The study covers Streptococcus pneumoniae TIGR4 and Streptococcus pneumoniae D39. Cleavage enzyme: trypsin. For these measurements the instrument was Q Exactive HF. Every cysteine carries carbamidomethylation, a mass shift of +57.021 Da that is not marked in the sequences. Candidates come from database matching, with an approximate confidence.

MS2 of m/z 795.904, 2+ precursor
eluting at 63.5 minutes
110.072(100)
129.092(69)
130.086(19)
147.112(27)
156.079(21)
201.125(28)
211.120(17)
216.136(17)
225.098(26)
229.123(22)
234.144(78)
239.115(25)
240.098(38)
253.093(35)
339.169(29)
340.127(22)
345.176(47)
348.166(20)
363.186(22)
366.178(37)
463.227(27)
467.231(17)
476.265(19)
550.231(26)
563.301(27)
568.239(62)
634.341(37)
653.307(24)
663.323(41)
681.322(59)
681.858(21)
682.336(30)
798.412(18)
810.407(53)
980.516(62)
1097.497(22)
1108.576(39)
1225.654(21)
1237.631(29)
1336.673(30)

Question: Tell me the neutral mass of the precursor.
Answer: (m/z − 1.00728) × 2 = 1589.793 Da.

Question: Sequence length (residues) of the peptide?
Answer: Length: 14 residues.

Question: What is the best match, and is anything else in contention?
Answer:
  IDHSDLLYASIESK, probability 99%

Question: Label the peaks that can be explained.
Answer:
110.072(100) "Imm-H"
129.092(69) "unassigned"
130.086(19) "y1-NH3"
147.112(27) "y1"
156.079(21) "unassigned"
201.125(28) "a2"
211.120(17) "unassigned"
216.136(17) "y2-H2O"
225.098(26) "internal HS"
229.123(22) "b2"
234.144(78) "y2"
239.115(25) "unassigned"
240.098(38) "unassigned"
253.093(35) "internal DH"
339.169(29) "unassigned"
340.127(22) "internal DHS"
345.176(47) "y3-H2O"
348.166(20) "b3-H2O"
363.186(22) "y3"
366.178(37) "b3"
463.227(27) "unassigned"
467.231(17) "unassigned"
476.265(19) "y4"
550.231(26) "b5-H2O"
563.301(27) "y5"
568.239(62) "b5"
634.341(37) "y6"
653.307(24) "unassigned"
663.323(41) "unassigned"
681.322(59) "b6"
681.858(21) "y12++"
682.336(30) "unassigned"
798.412(18) "unassigned"
810.407(53) "unassigned"
980.516(62) "unassigned"
1097.497(22) "unassigned"
1108.576(39) "unassigned"
1225.654(21) "y11"
1237.631(29) "unassigned"
1336.673(30) "unassigned"

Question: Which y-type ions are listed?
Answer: y1, y2, y3, y4, y5, y6, y11 and y12.

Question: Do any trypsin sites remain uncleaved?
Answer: It has none.

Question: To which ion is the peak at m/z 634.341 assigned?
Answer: The peak at m/z 634.341 is assigned to y6, which represents the last 6 residues (ASIESK), charge 1+.

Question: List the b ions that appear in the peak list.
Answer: b2, b3, b5 and b6.